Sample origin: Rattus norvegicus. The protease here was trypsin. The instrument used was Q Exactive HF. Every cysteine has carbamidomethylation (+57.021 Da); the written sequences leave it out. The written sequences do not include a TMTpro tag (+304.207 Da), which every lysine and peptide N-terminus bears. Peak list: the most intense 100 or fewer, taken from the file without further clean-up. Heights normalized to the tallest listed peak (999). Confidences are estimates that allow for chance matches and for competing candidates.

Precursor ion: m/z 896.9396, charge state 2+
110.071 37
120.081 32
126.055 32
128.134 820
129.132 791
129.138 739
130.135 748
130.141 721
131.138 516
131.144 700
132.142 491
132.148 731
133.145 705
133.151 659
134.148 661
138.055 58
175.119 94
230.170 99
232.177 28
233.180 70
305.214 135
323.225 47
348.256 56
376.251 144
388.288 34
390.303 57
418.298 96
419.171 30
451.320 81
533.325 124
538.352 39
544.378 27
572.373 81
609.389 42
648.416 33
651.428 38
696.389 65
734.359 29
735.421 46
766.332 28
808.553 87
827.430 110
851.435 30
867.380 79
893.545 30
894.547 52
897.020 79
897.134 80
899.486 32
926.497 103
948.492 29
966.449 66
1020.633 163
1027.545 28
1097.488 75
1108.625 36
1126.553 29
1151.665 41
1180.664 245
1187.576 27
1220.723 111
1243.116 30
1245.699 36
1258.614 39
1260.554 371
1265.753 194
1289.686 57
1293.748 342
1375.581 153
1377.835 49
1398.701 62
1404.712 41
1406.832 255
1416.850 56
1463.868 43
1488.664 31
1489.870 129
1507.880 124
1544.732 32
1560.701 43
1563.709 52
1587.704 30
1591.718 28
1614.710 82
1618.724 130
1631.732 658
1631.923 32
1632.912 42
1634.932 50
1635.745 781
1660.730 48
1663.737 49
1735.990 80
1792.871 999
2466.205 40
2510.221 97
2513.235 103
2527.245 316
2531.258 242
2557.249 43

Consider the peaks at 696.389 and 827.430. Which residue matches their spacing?
Spacing 131.041 -> methionine (M), residue mass 131.040.

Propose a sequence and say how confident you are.
LDYMVTCAVCTR
Chance of being right: 0.99
Other contenders: none close

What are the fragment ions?
128.134 reporter, 129.132 reporter, 129.138 reporter, 130.135 reporter, 130.141 reporter, 131.138 reporter, 131.144 reporter, 132.142 reporter, 132.148 reporter, 133.145 reporter, 133.151 reporter, 134.148 reporter, 175.119 y1, 305.214 intact tag, 390.303 a1, 418.298 b1, 419.171 y3-NH3, 533.325 b2, 696.389 b3, 766.332 y6, 827.430 b4, 867.380 y7, 926.497 b5, 966.449 y8, 1027.545 b6, 1097.488 y9, 1187.576 b7, 1258.614 b8, 1260.554 y10, 1375.581 y11, 1792.871 p

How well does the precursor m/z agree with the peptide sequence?
Calc. m/z 896.9394, error +0.2 ppm.

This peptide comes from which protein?
Uncharacterized protein KIAA0930 homolog (Q4G008), residues 114 to 125 (not unique: other genes encoding it, 1).